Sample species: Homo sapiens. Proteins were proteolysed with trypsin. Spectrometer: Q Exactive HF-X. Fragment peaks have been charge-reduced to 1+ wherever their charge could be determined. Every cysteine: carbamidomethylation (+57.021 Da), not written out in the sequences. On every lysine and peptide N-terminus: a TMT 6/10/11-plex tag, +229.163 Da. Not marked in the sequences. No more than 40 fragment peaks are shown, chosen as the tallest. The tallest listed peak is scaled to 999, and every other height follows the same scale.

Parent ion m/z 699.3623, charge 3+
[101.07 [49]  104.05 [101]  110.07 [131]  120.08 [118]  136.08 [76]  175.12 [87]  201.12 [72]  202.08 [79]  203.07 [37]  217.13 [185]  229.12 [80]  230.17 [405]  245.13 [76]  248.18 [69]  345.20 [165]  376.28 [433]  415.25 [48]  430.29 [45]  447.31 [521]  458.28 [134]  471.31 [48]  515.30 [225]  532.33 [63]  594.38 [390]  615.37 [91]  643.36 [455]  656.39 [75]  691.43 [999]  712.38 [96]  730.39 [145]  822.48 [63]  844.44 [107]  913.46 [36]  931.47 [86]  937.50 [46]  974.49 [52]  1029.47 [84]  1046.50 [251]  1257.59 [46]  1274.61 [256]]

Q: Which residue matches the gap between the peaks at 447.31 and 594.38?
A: Taking the difference yields 147.07, in agreement with phenylalanine (F), residue mass 147.07.

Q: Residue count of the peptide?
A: 15 residues.

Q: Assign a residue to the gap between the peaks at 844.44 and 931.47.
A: A difference of 87.03 is observed; it matches serine (S), residue mass 87.03.

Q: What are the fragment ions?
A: y1 +K 376.28, y2 +A 447.31, y3 +F 594.38, y4 +P 691.43, y5 +M 822.48, y6 +D 937.50, b1 +D 345.20, b2 +L 458.28, b3 +G 515.30, b4 +Q 643.36, b5 +S 730.39, b6 +N 844.44, b7 +S 931.47, b8 +D 1046.50, b10 +LD 1274.61, b5-H2O 712.38, b7-H2O 913.46, b8-NH3 1029.47, b10-NH3 1257.59, a2 430.29, a4 615.37, internal DL-CO 201.12, internal SN 202.08, internal SD 203.07, internal PF-CO 217.13, internal DL 229.12, internal PF 245.13, immonium Q 101.07, immonium M 104.05, immonium F 120.08, intact tag 230.17

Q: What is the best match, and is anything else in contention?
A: DLGQSNSDLDMPFAK (confidence 99%)

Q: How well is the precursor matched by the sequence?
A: m/z (calc) = 699.3627; error = -0.5 ppm.

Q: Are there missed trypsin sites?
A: The peptide contains none.

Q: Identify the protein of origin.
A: Liprin-beta-1 (PPFIBP1, Q86W92), residues 632 to 646.